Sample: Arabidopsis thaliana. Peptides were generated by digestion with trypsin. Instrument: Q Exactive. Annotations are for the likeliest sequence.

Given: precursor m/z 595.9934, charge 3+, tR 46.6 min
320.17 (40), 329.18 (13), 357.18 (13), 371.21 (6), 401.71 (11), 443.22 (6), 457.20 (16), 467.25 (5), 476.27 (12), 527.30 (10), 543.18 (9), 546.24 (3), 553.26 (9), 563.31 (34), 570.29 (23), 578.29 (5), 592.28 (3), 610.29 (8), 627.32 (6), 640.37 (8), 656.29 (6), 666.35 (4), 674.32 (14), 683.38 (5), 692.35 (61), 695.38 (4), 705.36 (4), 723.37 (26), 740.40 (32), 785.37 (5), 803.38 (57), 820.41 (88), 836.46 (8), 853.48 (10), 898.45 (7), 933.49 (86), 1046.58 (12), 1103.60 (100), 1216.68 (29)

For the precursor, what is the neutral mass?
Mass (neutral) 1784.958 Da, computed as (m/z − 1.00728) × 3.

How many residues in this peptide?
Residue count: 17.

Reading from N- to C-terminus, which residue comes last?
Lysine (K)

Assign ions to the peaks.
401.71 = y7-H2O++, 457.20 = b5, 467.25 = y8++, 476.27 = y4, 553.26 = b6-NH3, 563.31 = y5, 570.29 = b6, 666.35 = b7-NH3, 683.38 = b7, 692.35 = y6, 723.37 = b8-NH3, 740.40 = b8, 803.38 = y7-NH3, 820.41 = y7, 836.46 = y16++, 853.48 = b9, 933.49 = y8, 1046.58 = y9, 1103.60 = y10, 1216.68 = y11

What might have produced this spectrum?
NVAGDIIGIIQESSEIK
Confidence: 99%